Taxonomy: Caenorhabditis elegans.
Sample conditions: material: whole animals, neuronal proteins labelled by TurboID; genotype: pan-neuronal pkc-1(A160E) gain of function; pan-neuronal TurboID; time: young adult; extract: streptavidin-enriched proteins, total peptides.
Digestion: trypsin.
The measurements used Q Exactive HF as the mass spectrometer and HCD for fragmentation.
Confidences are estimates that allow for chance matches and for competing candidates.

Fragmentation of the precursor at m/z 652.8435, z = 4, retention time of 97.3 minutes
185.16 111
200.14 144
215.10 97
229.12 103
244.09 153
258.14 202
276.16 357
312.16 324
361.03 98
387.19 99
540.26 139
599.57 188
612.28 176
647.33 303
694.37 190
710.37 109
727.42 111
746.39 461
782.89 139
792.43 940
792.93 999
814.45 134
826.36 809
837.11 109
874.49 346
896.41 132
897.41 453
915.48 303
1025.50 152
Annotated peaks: internal AK at 200.14, b2 at 215.10, internal DL at 229.12, y2-H2O at 258.14, y2 at 276.16, internal PVD at 312.16, y3-H2O at 387.19, internal PVDLD at 540.26, y5 at 647.33, y12(2+) at 694.37, y6 at 746.39, b15(2+) at 782.89, y14(2+) at 792.43, y14(2+) iso1 at 792.93, b8 at 826.36, y7 at 874.49, b9 at 897.41, b10 at 1025.50
Sequence: VDGRPGEN(+0.98)AKPVDLDAVKVELEEK - 85% or none of these - 15%
Elemental formula: C112H186N30O41
Calculated mass: 2607.3392 Da
Mass error: +2.2 ppm
Backbone bonds with an ion: 10 of 23
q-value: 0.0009
Taxon: Caenorhabditis elegans
Neutral mass: 2607.345 Da
Stretches of unproven order: V1-D2, G3-N8, P11-V12, D13-D15, A16-V17, E20-E22, E23-K24